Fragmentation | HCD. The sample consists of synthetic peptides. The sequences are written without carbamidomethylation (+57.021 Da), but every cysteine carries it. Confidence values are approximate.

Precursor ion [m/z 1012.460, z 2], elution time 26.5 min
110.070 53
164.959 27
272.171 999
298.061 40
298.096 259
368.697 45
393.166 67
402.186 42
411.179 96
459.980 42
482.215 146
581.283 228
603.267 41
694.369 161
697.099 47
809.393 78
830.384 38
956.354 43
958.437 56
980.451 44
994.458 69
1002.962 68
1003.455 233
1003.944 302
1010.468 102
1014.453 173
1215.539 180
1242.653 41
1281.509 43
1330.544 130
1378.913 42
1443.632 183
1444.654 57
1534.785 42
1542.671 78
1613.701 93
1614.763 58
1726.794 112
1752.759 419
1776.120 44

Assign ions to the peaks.
immonium H at 110.07; y2 at 272.17; b2 at 298.10; b3-H2O at 393.17; b3 at 411.18; b4 at 482.22; b5 at 581.28; y5 at 603.27; b6 at 694.37; b7 at 809.39; precursor-H2O 2+ at 1003.46; precursor-NH3 2+ at 1003.94; b9 at 1010.47; y9 at 1014.45; y12 at 1330.54; y13 at 1443.63; b16 at 1752.76

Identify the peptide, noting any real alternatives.
#1 HCIAVIDSNPGQEESDPR: very strong, 99%

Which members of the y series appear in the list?
y2, y5, y9, y12 and y13.

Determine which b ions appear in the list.
b2, b3, b4, b5, b6, b7, b9 and b16.

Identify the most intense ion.
The ion y2 gives the peak at m/z 272.171; it corresponds to the last 2 residues (PR), charge 1+.